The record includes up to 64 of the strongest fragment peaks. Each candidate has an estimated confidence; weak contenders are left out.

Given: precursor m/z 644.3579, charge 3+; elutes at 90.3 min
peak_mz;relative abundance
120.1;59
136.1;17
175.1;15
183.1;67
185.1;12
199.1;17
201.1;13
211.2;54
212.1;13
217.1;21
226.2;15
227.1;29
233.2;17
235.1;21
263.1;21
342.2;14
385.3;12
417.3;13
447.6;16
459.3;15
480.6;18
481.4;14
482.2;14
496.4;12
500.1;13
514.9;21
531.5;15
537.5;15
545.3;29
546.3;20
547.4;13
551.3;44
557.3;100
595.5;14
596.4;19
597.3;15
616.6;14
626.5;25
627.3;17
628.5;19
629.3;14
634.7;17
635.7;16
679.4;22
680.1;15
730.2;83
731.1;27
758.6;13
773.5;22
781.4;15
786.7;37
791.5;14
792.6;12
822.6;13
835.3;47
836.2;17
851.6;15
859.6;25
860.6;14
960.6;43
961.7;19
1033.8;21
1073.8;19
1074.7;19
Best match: FDPLTGNLLTTLVENKR 0.99
PTMs: none | Molecular formula: C86H143N23O27 | Precursor error: -0.3 ppm | Share of listed intensity explained: 39% | Bonds covered: 10 of 16 | Organism: Toxoplasma gondii | Stretches of unproven order: F1-D2, G6-L8, L12-E14, N15-K16
Matched peaks:
ion	m/z
immonium F	120.1
y1	175.1
a2	235.1
b2	263.1
b3-H2O	342.2
y3	417.3
y9++	537.5
y15+++	557.3
y12++	679.4
y13++	730.2
y6	758.6
y14++	786.7
y15++	835.3
y7	859.6
y7 isotope	860.6
y8	960.6
y8 isotope	961.7
y9	1073.8

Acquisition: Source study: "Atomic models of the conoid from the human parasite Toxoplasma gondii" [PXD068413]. Species of origin: Toxoplasma gondii. Isolated conoid preparation run on 12% Bis-Tris SDS-PAGE, lanes cut into three sections and pooled, in-gel trypsin digestion; 2 h gradient on C18 CSH nanocolumn, Orbitrap Eclipse OT-IT-HCD. The sample was digested using trypsin. Spectra from Orbitrap Eclipse. Fragment m/z values are accurate only to about 0.5.